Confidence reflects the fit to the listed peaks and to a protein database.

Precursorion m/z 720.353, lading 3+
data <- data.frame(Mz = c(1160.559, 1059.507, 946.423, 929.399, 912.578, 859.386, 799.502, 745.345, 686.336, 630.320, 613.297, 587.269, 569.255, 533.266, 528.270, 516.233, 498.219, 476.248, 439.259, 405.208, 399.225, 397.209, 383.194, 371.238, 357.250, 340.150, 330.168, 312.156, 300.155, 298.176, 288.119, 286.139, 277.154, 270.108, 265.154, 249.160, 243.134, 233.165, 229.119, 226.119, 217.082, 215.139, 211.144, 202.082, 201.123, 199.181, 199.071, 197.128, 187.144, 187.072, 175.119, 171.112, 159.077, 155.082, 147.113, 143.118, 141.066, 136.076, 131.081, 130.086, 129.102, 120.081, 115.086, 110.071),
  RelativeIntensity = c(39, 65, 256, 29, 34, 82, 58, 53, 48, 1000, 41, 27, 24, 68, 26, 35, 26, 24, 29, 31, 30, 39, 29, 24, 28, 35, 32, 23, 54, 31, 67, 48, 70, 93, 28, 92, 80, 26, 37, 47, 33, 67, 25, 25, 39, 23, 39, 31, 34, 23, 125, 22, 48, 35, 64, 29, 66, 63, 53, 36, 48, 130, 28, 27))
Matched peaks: 175.12 y1 +R; 405.21 y3 +TE; 476.25 y4 +A; 533.27 y5 +G; 630.32 y6 +P; 745.35 y7 +D; 859.39 y8 +N; 946.42 y9 +S; 1059.51 y10 +L; 1160.56 y11 +T; 159.08 b2 +AS; 288.12 b3 +E; 516.23 b5 +LD; 587.27 b6 +A; 686.34 b7 +V; 613.30 y6-NH3; 929.40 y9-NH3; 141.07 b2-H2O; 270.11 b3-H2O; 383.19 b4-H2O; 498.22 b5-H2O; 569.26 b6-H2O; 131.08 a2; 143.12 internal-AV-CO; 155.08 internal-PG; 171.11 internal-AV; 187.07 internal-DA; 187.14 internal-TL-CO; 197.13 internal-TL-H2O; 199.07 internal-SE-H2O; 201.12 internal-LS; 202.08 internal-SN; 215.14 internal-TL; 217.08 internal-SE; 226.12 internal-PGA; 229.12 internal-LD; 243.13 internal-EL; 286.14 internal-DAV; 300.16 internal-LDA; 312.16 internal-SEL-H2O; 330.17 internal-SEL; 399.23 internal-LDAV
Possible identities:
1. ASELDAVLEATLSNDPGATER: 0.99
Modifications: none
Backbone bonds with an ion: 15 of 20
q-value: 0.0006
Residues the ladder does not order: A1-S2, L4-D5, L8-A10, T19-E20

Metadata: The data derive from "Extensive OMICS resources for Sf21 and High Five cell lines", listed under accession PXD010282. The study covers Spodoptera frugiperda and Trichoplusia ni. Digestion was done with trypsin. The peak lists were processed by MaxQuant, which moves fragments of known charge to their 1+ m/z.